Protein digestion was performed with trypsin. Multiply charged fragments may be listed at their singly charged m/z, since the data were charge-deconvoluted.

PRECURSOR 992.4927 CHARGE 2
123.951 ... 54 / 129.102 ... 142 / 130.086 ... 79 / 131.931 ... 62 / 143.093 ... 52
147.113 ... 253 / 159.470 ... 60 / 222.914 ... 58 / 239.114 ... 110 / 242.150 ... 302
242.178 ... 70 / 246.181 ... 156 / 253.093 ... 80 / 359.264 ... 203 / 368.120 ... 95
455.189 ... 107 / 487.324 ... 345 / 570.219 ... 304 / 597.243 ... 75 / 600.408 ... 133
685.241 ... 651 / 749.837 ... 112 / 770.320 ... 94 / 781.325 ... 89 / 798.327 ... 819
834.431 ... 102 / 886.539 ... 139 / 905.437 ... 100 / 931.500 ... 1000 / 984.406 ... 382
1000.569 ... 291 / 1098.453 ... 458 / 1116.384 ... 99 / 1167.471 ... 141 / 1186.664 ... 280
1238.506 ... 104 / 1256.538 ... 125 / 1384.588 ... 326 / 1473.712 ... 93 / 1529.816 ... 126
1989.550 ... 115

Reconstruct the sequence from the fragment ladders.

Given a precursor m/z of 992.4927 and a charge of 2+, the neutral mass equals 1982.971 Da.

Reading from the C-terminal end, the y series starts at water plus a proton (19.018):
y1 147.113: +128.095 = K
y2 246.181: +99.068 = V
y3 359.264: +113.083 = L/I
y4 487.324: +128.060 = Q
y5 600.408: +113.084 = L/I
y ion 886.539: +286.131 = a gap (residues unknown)
y ion 1000.569: +114.030 = N
y ion 1186.664: +186.095 = W
y ion 1529.816: +343.152 = a gap (residues unknown)
MH+ - last y ion: 454.16 = a gap (residues unknown)

b series read N-terminus first; origin at a proton (1.007):
b ion 455.189: +454.182 = a gap (residues unknown)
b ion 570.219: +115.030 = D
b ion 685.241: +115.022 = D
b ion 798.327: +113.086 = L/I
b ion 984.406: +186.079 = W
b ion 1098.453: +114.047 = N
b ion 1256.538: +158.085 = tentatively A + S, or G + T, order unknown
b ion 1384.588: +128.050 = Q

From these steps alone: {454.182}DDLWN{158.085}QLQLVK. I and L are not distinguished.

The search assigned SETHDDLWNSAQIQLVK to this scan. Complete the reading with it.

454.182 = SETH (calculated 454.181)
158.085 = SA (calculated 158.069)
Calculated mass 1982.970 Da; observed 1982.971 Da.

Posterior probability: 0.99
Ion assignments: y_1-H2O = 129.102 | y_1-NH3 = 130.086 | y_1 = 147.113 | internal-TH = 239.114 | internal-QI = 242.150 | y_2 = 246.181 | internal-HD = 253.093 | y_3 = 359.264 | internal-HDD = 368.120 | b_4 = 455.189 | y_4 = 487.324 | b_5 = 570.219 | y_5 = 600.408 | b_6 = 685.241 | b_7 = 798.327 | y_8 = 886.539 | b_8 = 984.406 | y_9 = 1000.569 | b_9 = 1098.453 | b_10-H2O = 1167.471 | y_10 = 1186.664 | b_11-H2O = 1238.506 | b_11 = 1256.538 | b_12 = 1384.588 | y_13 = 1529.816